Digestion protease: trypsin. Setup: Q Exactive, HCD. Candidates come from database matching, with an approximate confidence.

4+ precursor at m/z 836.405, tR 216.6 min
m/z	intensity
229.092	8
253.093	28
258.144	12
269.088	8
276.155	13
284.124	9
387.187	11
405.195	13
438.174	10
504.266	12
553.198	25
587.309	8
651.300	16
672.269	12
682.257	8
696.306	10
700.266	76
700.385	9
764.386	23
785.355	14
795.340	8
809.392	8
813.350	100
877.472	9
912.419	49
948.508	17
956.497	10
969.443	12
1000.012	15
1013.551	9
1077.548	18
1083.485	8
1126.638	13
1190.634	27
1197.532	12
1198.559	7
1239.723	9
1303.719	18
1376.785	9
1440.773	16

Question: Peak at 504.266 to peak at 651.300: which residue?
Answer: They sit 147.034 apart, and that matches methionine (M) with oxidation (residue mass 147.035).

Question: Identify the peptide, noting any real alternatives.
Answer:
- DHGQDFLVGNNFSWADVHLLEAILM[+15.9949]VEEK - near certain, 99%

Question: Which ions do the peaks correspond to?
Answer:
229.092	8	internal NN
253.093	28	b2
258.144	12	y2-H2O
269.088	8	none
276.155	13	y2
284.124	9	none
387.187	11	y3-H2O
405.195	13	y3
438.174	10	b4
504.266	12	y4
553.198	25	b5
587.309	8	y10-NH3^2
651.300	16	y5
672.269	12	a6
682.257	8	b6-H2O
696.306	10	none
700.266	76	b6
700.385	9	y6-CH4SO
764.386	23	y6
785.355	14	a7
795.340	8	b7-H2O
809.392	8	none
813.350	100	b7
877.472	9	y7
912.419	49	b8
948.508	17	y8
956.497	10	y16^2
969.443	12	b9
1000.012	15	y17^2
1013.551	9	y9-CH4SO
1077.548	18	y9
1083.485	8	b10
1126.638	13	y10-CH4SO
1190.634	27	y10
1197.532	12	b11
1198.559	7	none
1239.723	9	y11-CH4SO
1303.719	18	y11
1376.785	9	y12-CH4SO
1440.773	16	y12

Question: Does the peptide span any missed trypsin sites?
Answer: Zero.

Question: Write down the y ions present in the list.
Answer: y2, y3, y4, y5, y6, y7, y8, y9, y10, y11, y12, y16 and y17.